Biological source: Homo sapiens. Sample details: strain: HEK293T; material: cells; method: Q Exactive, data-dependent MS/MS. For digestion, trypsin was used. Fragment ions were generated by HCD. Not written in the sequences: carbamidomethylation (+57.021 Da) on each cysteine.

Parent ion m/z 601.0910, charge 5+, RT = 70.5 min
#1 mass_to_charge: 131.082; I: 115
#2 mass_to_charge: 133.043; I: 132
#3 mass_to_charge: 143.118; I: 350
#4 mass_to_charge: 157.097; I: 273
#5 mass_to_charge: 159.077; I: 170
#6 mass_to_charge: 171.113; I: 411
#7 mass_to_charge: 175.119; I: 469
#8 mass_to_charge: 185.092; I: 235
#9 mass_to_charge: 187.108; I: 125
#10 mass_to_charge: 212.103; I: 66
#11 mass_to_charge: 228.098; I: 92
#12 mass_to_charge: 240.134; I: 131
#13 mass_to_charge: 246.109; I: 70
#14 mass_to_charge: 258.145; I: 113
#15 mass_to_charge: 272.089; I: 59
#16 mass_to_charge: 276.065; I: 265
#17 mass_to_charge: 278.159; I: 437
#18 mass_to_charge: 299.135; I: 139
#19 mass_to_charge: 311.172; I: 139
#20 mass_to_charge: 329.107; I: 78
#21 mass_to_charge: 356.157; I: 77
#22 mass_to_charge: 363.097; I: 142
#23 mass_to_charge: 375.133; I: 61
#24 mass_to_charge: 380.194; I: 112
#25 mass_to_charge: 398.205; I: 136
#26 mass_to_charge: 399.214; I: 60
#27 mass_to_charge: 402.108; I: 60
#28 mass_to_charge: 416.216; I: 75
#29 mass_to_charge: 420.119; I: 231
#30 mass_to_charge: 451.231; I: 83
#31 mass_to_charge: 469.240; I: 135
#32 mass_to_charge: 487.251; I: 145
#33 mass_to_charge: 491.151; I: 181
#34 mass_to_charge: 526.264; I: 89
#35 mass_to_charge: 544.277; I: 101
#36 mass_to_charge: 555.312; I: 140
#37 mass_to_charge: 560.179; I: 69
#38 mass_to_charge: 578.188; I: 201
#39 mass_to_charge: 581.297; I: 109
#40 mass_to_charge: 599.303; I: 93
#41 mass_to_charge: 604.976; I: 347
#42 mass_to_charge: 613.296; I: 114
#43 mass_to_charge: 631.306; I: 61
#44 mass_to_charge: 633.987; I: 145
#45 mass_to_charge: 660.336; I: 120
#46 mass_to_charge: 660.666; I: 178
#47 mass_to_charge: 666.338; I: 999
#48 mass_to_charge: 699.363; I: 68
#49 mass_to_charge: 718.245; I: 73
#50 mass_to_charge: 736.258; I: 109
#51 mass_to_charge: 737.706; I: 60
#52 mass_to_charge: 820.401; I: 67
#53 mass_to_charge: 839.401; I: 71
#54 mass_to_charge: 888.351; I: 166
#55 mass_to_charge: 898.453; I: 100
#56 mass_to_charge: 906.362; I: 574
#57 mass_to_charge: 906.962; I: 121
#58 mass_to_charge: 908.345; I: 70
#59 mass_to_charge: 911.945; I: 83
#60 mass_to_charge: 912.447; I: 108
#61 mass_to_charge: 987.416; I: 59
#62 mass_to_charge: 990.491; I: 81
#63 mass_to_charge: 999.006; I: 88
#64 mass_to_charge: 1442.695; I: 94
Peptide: VASASAGSCDVPSPFNHRPGSHLDSHRR
Conf.: 0.99
Not ruled out: nothing close
Molecular formula: C124H193N45O41S
Calculated mass: 3000.4121 Da
Bond coverage: 14 of 27
Observed mass: 3000.419 Da
Interpreted peaks:
131.082  internal AS-CO
133.043  immonium C(cam)
143.118  a2
157.097  internal PS-CO
159.077  internal AS
171.113  b2
175.119  y1
185.092  internal PS
228.098  internal SAS-H2O
240.134  b3-H2O
246.109  internal SAS
258.145  b3
276.065  internal CD
278.159  y4²⁺
311.172  b4-H2O
363.097  internal SCD
375.133  internal CDV
398.205  b5-H2O
416.216  b5
420.119  internal GSCD
469.240  b6-H2O
487.251  b6
526.264  b7-H2O
544.277  b7
555.312  y4
581.297  y10²⁺
604.976  y15³⁺
613.296  b8-H2O
631.306  b8
633.987  y16³⁺
666.338  y17³⁺
699.363  y18³⁺
737.706  y19³⁺
888.351  b10-H2O
898.453  y15-NH3²⁺
906.362  b10
906.962  y15²⁺
987.416  b11-H2O
990.491  y8-NH3
999.006  y17²⁺